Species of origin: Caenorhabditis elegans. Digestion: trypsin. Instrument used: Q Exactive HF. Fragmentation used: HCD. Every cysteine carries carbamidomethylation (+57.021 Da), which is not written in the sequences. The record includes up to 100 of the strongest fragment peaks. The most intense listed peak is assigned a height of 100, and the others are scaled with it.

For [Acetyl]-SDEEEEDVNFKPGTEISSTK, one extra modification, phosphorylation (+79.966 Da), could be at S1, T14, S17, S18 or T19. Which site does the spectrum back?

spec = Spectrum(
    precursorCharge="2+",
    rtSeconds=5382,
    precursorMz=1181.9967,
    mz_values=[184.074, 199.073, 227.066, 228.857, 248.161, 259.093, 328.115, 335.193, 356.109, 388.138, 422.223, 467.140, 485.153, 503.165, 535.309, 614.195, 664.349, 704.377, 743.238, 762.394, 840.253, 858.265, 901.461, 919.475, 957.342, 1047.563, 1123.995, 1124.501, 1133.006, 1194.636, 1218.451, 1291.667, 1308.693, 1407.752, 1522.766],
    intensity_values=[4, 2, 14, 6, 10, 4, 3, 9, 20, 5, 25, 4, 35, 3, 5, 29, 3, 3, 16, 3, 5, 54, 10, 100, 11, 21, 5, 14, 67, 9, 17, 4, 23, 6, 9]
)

The site turns out to be S1: [Acetyl]-S[Phospho]DEEEEDVNFKPGTEISSTK. S1 accounts for y9 at 919.475, y10 at 1047.563 and y12 at 1308.693, which T14 cannot do. For y4 at 422.223, y9 at 919.475 and y12 at 1308.693, S1 gives a match and placement on S17 gives none. Evidence: y4 at 422.223, y9 at 919.475 and y12 at 1308.693. Fits S1. Does not fit S18.

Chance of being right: 99%
Marked peaks:
mz,ion
227.07,b2-H3PO4
248.16,y2
259.09,int. EE
335.19,y3
356.11,b3-H3PO4
388.14,int. EEE
422.22,y4
485.15,b4-H3PO4
503.17,int. DEEE
535.31,y5
614.20,b5-H3PO4
664.35,y6
704.38,y13^2+
743.24,b6-H3PO4
858.27,b7-H3PO4
901.46,y9-H2O
919.48,y9
957.34,b8-H3PO4
1047.56,y10
1133.01,p-H3PO4^2+
1194.64,y11
1218.45,b10-H3PO4
1291.67,y12-NH3
1308.69,y12
1407.75,y13
1522.77,y14